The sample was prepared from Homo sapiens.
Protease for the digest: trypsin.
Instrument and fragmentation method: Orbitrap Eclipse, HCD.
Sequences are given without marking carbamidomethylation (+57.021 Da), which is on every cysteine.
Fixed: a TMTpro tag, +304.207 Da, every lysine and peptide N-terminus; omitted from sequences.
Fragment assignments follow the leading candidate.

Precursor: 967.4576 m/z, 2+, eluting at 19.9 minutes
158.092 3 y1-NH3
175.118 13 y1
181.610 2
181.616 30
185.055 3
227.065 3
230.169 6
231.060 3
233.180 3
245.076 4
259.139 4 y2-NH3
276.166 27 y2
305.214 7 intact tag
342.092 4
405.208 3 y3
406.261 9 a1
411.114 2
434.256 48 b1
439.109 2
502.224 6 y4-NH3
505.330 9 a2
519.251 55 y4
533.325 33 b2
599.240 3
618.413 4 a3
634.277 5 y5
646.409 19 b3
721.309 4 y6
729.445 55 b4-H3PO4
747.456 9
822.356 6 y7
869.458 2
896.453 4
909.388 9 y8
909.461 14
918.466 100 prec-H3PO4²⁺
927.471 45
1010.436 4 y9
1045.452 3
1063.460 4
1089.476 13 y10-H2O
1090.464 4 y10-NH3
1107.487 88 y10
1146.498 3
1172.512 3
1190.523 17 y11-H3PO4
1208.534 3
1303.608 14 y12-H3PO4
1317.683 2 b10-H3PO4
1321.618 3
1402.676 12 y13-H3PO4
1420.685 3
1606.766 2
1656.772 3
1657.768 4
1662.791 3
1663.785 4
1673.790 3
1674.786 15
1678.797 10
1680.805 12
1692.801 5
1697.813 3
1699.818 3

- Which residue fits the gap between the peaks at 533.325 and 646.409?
  Spacing 113.084 -> leucine or isoleucine (L/I), residue mass 113.084.

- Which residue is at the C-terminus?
  Arginine, symbol R.

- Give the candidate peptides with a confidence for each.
  EVLT[Phospho]PTSTSDNETR
Estimated confidence: 0.99

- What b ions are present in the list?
  b1, b2 and b3.

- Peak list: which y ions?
  y1, y2, y3, y4, y5, y6, y7, y8, y9 and y10.

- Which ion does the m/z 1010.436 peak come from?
  The signal at m/z 1010.436 corresponds to y9, namely the last 9 residues (TSTSDNETR), charge 1+.